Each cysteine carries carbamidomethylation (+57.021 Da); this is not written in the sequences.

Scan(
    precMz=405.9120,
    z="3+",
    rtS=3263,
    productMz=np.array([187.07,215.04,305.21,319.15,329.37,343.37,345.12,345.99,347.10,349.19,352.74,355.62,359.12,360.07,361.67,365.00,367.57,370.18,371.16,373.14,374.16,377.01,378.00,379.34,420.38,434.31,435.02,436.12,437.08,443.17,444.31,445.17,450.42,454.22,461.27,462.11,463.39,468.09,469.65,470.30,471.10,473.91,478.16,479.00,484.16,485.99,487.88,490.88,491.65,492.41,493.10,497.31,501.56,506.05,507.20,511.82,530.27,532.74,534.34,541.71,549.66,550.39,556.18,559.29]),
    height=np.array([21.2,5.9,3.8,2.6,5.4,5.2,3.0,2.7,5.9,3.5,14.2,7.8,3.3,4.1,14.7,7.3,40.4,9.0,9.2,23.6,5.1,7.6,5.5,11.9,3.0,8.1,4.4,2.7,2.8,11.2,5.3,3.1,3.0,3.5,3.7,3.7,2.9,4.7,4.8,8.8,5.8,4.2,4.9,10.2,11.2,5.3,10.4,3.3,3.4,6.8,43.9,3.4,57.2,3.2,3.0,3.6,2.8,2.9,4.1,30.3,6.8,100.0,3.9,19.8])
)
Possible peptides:
1) DVLRKKFPNV (high, 99%)
Modifications: none | Molecular formula: C56H94N16O14 | Calculated monoisotopic mass: 1214.7135 Da | Matched intensity: 20% | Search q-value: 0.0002 | Protein: Uncharacterized methyltransferase-like C25B8.10 (SPAC25B8.10, Q9UTA8) | Location: 77-86 | Observed mass: 1214.714 Da | Residues whose order the peaks leave open: D1-V2, L3-K6, F7-P8, N9-V10
Assignments: 187.07: a2; 371.16: b6 2+; 493.10: b8 2+; 501.56: y8 2+

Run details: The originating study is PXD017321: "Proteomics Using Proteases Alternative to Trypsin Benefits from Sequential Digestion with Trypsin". Organism of origin: Schizosaccharomyces pombe OY26. Sample conditions: strain: oy26; material: whole cell lysate; extract: in-gel digest with AspN. Protease used: Asp-N. MS2 spectra: CID, acquired on LTQ Orbitrap Elite. Fragments were measured at unit resolution, so match them within 0.5 m/z.